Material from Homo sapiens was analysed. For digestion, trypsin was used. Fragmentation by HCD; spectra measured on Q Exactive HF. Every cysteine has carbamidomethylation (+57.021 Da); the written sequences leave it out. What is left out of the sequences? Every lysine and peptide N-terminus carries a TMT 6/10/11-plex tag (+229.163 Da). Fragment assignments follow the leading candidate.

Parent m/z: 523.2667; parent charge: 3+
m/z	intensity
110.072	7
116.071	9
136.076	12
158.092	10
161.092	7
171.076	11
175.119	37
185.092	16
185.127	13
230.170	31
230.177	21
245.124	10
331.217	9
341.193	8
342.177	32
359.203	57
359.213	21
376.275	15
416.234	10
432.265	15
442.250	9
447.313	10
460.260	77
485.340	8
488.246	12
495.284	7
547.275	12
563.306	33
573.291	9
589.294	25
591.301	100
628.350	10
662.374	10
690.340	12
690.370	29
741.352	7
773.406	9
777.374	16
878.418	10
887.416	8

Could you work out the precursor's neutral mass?
By the relation M = (m/z − 1.00728) × 3, M is 1566.778 Da.

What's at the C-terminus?
Arginine [R].

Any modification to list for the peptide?
Negative.

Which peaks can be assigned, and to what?
y1 175.119
y3 359.203
y4 488.246
y5 589.294
y6 690.340
y7 777.374
y8 878.418
b1 359.213
b2 460.260
b3 591.301
b4 690.370
y1-NH3 158.092
y2-NH3 245.124
y3-H2O 341.193
y3-NH3 342.177
b2-H2O 442.250
b3-H2O 573.291
b5-H2O 773.406
a1 331.217
a2 432.265
a3 563.306
a4 662.374
internal PS 185.092
intact tag 230.170

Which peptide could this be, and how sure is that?
1. ETMVTSTTEPSR, very high

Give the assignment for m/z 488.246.
The annotation at m/z 488.246 is y4, which stands for the last 4 residues (EPSR), charge 1+.

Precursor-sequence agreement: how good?
The mass error is +1.3 ppm, as the calculated m/z is 523.2660.